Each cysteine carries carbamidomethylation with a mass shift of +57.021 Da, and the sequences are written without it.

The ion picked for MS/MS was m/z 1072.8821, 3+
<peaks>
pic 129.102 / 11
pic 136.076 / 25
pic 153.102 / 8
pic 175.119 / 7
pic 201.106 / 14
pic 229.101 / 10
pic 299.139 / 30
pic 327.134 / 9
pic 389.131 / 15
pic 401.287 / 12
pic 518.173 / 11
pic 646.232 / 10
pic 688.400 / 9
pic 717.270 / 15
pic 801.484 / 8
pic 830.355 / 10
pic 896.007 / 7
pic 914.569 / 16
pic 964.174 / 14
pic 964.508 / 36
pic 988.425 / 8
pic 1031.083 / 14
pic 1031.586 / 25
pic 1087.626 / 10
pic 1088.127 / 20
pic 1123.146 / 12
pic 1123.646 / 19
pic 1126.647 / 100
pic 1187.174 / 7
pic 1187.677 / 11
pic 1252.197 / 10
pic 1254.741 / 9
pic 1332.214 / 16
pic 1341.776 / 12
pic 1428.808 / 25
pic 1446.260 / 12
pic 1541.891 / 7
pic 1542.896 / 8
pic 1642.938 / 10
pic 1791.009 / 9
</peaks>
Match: YYPMCEQALSALFTISSKPDILATDLIR
Estimated confidence: very strong, 99%
Could also be: none close
Mods: only the fixed ones | Source protein: Condensin complex subunit 1 (YCS4, Q06156) | Organism: Saccharomyces cerevisiae | Precursor neutral mass: 3215.624 Da | Cleavage: one end was not made by the enzyme | Residues whose order the peaks leave open: P3-E6, S10-F13, P19-D20, A23-D25
Matched peaks:
1126.647	y10
964.508	y26+++ isotope
299.139	a2
136.076	Y immonium
1031.586	y19++ isotope
1428.808	y13
1088.127	y20++ isotope
1123.646	y21++ isotope
914.569	y8
717.270	internal PMCEQA
389.131	internal PMC
201.106	internal PM-CO
964.174	y26+++
1031.083	y19++
401.287	y3
1341.776	y12
1123.146	y21++
1187.677	y22++ isotope
518.173	internal PMCE
646.232	internal PMCEQ
229.101	internal PM
1087.626	y20++
1642.938	y15
1254.741	y11
327.134	b2
688.400	y6
801.484	y7
1542.896	y14 isotope
175.119	y1
1187.174	y22++
1541.891	y14

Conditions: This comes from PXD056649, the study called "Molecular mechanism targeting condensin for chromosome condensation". The sample analysed here came from Saccharomyces cerevisiae. The sample: material: recombinant full-length Sgo1 with condensin holo-complex; treatment: BS3 crosslinking; extract: gel band, GluC then trypsin digest. Enzyme: trypsin. Data were collected on Orbitrap Fusion Lumos.